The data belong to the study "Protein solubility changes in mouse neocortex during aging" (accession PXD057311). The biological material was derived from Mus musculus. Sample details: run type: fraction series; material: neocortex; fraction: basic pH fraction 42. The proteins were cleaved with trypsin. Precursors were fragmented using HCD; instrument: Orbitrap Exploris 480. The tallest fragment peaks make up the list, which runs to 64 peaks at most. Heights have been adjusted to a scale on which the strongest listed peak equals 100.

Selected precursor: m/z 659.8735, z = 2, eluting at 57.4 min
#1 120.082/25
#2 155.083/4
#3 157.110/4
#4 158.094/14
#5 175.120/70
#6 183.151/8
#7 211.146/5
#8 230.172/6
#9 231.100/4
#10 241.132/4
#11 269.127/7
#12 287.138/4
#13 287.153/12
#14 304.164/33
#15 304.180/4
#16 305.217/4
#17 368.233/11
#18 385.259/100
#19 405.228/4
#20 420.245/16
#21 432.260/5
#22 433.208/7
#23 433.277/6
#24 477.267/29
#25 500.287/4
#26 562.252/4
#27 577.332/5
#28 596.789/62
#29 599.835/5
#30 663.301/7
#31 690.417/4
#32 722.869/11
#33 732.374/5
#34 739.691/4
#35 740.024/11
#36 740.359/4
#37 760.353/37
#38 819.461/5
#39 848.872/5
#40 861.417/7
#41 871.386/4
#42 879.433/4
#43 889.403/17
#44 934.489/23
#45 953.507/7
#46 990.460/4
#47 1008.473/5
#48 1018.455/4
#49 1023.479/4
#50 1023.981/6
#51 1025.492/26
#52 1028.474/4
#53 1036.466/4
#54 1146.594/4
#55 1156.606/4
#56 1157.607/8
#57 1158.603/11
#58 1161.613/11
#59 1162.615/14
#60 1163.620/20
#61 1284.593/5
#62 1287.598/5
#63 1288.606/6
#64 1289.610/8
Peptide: [TMTpro]-QSGLEDPLR
Confidence in the match: near certain, 99%
Close rivals: none
PTMs: a TMTpro tag on the N-terminus; Share of listed intensity explained: 32%; Cleavages seen: 6 of 8; Source protein: DNA excision repair protein ERCC-8 (Ercc8, Q8CFD5); Protein positions: 9-17; Observed mass: 1317.732 Da; Order taken from the database: S2-G3, P7-L8
Fragment annotation:
#1 120.082/25 "?"
#2 155.083/4 "?"
#3 157.110/4 "y1-H2O"
#4 158.094/14 "y1-NH3"
#5 175.120/70 "y1"
#6 183.151/8 "?"
#7 211.146/5 "?"
#8 230.172/6 "?"
#9 231.100/4 "?"
#10 241.132/4 "?"
#11 269.127/7 "?"
#12 287.138/4 "?"
#13 287.153/12 "?"
#14 304.164/33 "?"
#15 304.180/4 "?"
#16 305.217/4 "whole tag"
#17 368.233/11 "y3-NH3"
#18 385.259/100 "y3"
#19 405.228/4 "?"
#20 420.245/16 "?"
#21 432.260/5 "?"
#22 433.208/7 "?"
#23 433.277/6 "b1"
#24 477.267/29 "?"
#25 500.287/4 "y4"
#26 562.252/4 "?"
#27 577.332/5 "b3"
#28 596.789/62 "?"
#29 599.835/5 "?"
#30 663.301/7 "?"
#31 690.417/4 "b4"
#32 722.869/11 "?"
#33 732.374/5 "?"
#34 739.691/4 "?"
#35 740.024/11 "?"
#36 740.359/4 "?"
#37 760.353/37 "?"
#38 819.461/5 "b5"
#39 848.872/5 "?"
#40 861.417/7 "?"
#41 871.386/4 "?"
#42 879.433/4 "?"
#43 889.403/17 "?"
#44 934.489/23 "b6"
#45 953.507/7 "?"
#46 990.460/4 "?"
#47 1008.473/5 "?"
#48 1018.455/4 "?"
#49 1023.479/4 "?"
#50 1023.981/6 "?"
#51 1025.492/26 "?"
#52 1028.474/4 "?"
#53 1036.466/4 "?"
#54 1146.594/4 "?"
#55 1156.606/4 "?"
#56 1157.607/8 "?"
#57 1158.603/11 "?"
#58 1161.613/11 "?"
#59 1162.615/14 "?"
#60 1163.620/20 "?"
#61 1284.593/5 "?"
#62 1287.598/5 "?"
#63 1288.606/6 "?"
#64 1289.610/8 "?"